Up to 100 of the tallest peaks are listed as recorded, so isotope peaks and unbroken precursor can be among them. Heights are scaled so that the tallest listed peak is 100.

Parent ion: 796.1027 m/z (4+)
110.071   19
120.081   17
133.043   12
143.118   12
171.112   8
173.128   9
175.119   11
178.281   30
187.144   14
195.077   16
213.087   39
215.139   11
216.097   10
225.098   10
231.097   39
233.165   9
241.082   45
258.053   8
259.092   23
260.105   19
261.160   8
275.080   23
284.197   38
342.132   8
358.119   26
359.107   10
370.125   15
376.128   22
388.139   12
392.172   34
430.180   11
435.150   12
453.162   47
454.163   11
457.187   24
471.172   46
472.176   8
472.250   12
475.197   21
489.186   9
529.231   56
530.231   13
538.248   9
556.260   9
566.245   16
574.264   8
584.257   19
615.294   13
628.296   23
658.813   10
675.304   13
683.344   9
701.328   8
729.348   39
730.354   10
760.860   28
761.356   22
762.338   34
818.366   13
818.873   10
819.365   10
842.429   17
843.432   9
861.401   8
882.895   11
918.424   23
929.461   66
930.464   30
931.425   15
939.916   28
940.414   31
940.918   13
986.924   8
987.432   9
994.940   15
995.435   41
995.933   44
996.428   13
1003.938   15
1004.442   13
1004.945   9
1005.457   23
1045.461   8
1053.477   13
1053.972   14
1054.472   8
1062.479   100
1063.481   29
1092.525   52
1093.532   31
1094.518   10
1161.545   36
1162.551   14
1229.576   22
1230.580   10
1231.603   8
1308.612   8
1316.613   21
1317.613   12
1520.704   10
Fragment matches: y1 at 175.119, y3 at 392.172, y4 at 529.231, y5 at 628.296, y6 at 729.348, y7 at 842.429, y8 at 929.461, y9 at 1092.525, y10 at 1229.576, y10++ at 615.294, y11 at 1316.613, y11++ at 658.813, y13 at 1520.704, y13++ at 760.860, y14++ at 818.366, y15++ at 882.895, y16++ at 939.916, y17++ at 1003.938, y18++ at 1053.477, b2 at 259.092, b3 at 388.139, b4 at 489.186, b6 at 701.328, b18++ at 1045.461, y9-NH3++ at 538.248, y17-H2O++ at 994.940, y17-NH3++ at 995.435, b2-H2O at 241.082, b3-H2O at 370.125, b4-H2O at 471.172, b5-H2O at 584.257, a2 at 231.097, int(TI-CO) at 187.144, int(TI) at 215.139, int(NT) at 216.097, int(SH) at 225.098, int(VC[Carbamidomethyl]) at 260.105, int(C[Carbamidomethyl]N) at 275.080, int(C[Carbamidomethyl]NT-H2O) at 358.119, int(C[Carbamidomethyl]NT) at 376.128, int(VC[Carbamidomethyl]NT) at 475.197, immonium H at 110.071, immonium F at 120.081, immonium C(cam) at 133.043, b4-H2O isotope at 472.176, y4 isotope at 530.231, y6 isotope at 730.354, y13++ isotope at 761.356, y14++ isotope at 818.873, y7 isotope at 843.432, y8 isotope at 930.464, y16++ isotope at 940.414, y16++ 2nd isotope at 940.918, y17-NH3++ isotope at 995.933, y17-NH3++ 2nd isotope at 996.428, y17++ isotope at 1004.442, y17++ 2nd isotope at 1004.945, y18++ isotope at 1053.972, y18++ 2nd isotope at 1054.472, y9 isotope at 1093.532, y10 isotope at 1230.580, y11 isotope at 1317.613
Ranking:
  EEETIVC[Carbamidomethyl]NTVQNEDGFSHYSLTVHGC[Carbamidomethyl]R	99%
Explained intensity: 64% | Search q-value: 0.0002 | Source protein: Calsyntenin-3 (CLSTN3, Q9BQT9) | Protein positions: 392-418 | Taxon: Homo sapiens | Neutral mass: 3180.382 Da

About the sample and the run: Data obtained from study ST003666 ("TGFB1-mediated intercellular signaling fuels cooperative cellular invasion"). The sample was obtained from Homo sapiens. Sample conditions: material: conditioned medium; strain: follower subpopulation. The peptides come from proteins digested with trypsin. MS2 spectra: HCD, acquired on Thermo Orbitrap Fusion Lumos Tribrid.